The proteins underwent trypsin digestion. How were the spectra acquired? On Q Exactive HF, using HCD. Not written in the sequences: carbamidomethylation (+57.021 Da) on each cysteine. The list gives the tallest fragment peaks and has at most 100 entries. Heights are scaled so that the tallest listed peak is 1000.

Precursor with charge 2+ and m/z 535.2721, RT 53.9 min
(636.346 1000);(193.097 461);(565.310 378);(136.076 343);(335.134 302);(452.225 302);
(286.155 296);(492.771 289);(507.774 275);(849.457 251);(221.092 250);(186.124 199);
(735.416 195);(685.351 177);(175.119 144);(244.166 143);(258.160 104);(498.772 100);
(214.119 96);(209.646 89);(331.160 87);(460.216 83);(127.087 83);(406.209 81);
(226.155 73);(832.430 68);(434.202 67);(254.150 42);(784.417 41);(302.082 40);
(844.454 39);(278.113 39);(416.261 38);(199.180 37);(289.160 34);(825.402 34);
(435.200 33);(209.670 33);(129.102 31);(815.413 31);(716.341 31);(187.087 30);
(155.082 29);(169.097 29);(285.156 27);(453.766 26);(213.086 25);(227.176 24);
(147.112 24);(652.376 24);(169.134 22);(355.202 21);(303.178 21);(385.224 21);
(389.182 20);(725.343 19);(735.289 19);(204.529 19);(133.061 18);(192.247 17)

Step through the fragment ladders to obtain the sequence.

In neutral form, the 2+ precursor at m/z 535.2721 has a mass of 1068.530 Da.

y series, C-terminal residue first, counted from water plus a proton (19.018):
y1 175.119: +156.101 = R
y2 289.160: +114.041 = N
y3 452.225: +163.065 = Y
y4 565.310: +113.085 = L/I
y5 636.346: +71.036 = A
y6 735.416: +99.070 = V
y7 849.457: +114.041 = N
Gap between the last y ion and the whole peptide (MH+): 220.08 = maybe G + Y; order not shown

Reading from the N-terminal end, the b series starts at a proton (1.007):
b2 221.092: +220.085 = maybe G + Y; order not shown
b3 335.134: +114.042 = N
b4 434.202: +99.068 = V

From these steps alone: <220.085>NVALYNR. Each L may be isoleucine.

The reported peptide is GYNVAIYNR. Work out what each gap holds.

220.085 Da is GY, whose residues add up to 220.085.
Total: 1068.535 Da calculated, 1068.530 Da from the precursor.

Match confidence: almost certain
Peaks accounted for:
636.35: y5
193.10: a2
565.31: y4
136.08: Imm-Y
335.13: b3
452.23: y3
849.46: y7
221.09: b2
186.12: internal NV-CO
735.42: y6
175.12: y1
214.12: internal NV
406.21: a4
832.43: y7-NH3
434.20: b4
278.11: internal YN
289.16: y2
435.20: y3-NH3
285.16: internal NVA